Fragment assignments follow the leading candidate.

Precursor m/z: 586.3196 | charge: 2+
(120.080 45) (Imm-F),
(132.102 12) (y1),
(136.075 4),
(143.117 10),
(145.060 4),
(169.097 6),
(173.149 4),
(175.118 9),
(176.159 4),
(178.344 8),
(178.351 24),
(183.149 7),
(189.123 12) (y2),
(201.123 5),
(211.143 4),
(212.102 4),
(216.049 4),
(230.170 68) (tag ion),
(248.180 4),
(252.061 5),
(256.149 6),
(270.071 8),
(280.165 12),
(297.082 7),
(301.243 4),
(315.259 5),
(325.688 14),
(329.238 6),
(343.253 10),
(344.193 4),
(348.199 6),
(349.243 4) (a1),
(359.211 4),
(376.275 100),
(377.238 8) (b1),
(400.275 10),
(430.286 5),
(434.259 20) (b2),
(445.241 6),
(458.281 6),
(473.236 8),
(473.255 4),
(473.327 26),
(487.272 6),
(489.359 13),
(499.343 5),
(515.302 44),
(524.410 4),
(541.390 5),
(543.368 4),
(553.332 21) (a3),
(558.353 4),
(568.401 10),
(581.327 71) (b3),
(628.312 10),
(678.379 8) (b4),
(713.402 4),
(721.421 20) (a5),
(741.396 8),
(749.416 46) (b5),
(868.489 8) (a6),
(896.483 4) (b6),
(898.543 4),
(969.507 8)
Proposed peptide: [TMT6plex]-FGFPAFSGI
Confidence: 0.99
Mods: a TMT 6/10/11-plex tag on the N-terminus | Elemental formula: C56[13C]4H83N10[15N]O13 | Error: -2.5 ppm | Bonds covered: 8 of 8 | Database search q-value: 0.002

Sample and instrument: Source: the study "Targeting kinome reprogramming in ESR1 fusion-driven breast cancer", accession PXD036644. The study's record names Homo sapiens and Mus musculus. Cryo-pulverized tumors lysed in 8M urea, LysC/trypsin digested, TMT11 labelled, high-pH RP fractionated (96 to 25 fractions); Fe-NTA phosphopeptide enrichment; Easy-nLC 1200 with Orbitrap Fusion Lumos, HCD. Protease: trypsin. The technique used to fragment the peptides was HCD.